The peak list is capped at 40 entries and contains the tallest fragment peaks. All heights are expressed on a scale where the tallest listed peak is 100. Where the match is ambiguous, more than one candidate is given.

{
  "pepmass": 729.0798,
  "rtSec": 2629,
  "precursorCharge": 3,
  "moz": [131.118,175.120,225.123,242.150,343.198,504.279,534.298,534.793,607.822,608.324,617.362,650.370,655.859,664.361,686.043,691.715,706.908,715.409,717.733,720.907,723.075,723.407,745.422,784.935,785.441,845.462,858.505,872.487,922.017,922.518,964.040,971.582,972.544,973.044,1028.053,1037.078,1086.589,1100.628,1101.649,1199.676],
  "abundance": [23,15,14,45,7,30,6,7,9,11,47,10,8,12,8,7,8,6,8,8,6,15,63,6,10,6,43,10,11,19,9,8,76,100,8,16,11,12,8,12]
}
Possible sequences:
#1 LQTVTREKEELLQLSIER	high
Mods: none
Calculated mass: 2184.2114 Da
Precursor mass error: +2.8 ppm
Share of listed intensity explained: 82%
Cleavages seen: 10 of 17
Source protein: Coiled-coil domain-containing protein 89 (CCDC89, Q8N998)
Observed mass: 2184.218 Da
Annotation:
ion	m/z
y1	175.120
b2-NH3	225.123
b2	242.150
b3	343.198
y4	504.279
b9-H2O²⁺	534.298
b9-NH3²⁺	534.793
b10²⁺	607.822
b10²⁺ 13C	608.324
y5	617.362
b11-NH3²⁺	655.859
b11²⁺	664.361
b12²⁺	720.907
precursor-H2O³⁺	723.075
precursor-NH3³⁺	723.407
y6	745.422
b13²⁺	784.935
b13²⁺ 13C	785.441
y7	858.505
y14²⁺	872.487
y15²⁺	922.017
y15²⁺ 13C	922.518
y8	971.582
y16²⁺	972.544
y16²⁺ 13C	973.044
y17-NH3²⁺	1028.053
y9	1100.628

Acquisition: The sample was obtained from Homo sapiens. Protease used: trypsin. Fragmented by HCD.